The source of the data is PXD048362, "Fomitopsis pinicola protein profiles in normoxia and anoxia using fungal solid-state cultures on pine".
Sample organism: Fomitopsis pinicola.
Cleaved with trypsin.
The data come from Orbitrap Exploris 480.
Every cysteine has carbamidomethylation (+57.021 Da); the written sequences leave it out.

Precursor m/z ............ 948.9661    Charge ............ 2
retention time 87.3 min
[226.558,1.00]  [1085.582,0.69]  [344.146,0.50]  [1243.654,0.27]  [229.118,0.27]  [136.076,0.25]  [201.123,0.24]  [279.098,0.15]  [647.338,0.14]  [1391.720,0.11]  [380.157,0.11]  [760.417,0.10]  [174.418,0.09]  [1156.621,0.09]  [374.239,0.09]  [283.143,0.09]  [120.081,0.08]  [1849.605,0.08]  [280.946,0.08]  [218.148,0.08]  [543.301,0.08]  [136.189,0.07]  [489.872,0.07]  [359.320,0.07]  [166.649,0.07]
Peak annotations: {"y2": 218.148, "y4": 374.239, "y7": 647.338, "y8": 760.417, "y11": 1085.582, "y11^2": 543.301, "y12": 1156.621, "y13": 1243.654, "b2": 229.118, "b3": 344.146, "a2": 201.123, "int DY": 279.098, "immonium F": 120.081, "immonium Y": 136.076}
Suggested sequence: DIDYFSAPVELGTDGVAK
Chance of being right: 99%
Alternative assignments: none found
Modifications: none; Formula: C85H129N19O30; Calculated monoisotopic mass: 1895.9153 Da; Bond coverage: 9 of 17; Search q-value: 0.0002; Residues whose order the peaks leave open: D1-I2, Y4-F5, P8-E10, G12-D14, G15-V16, A17-K18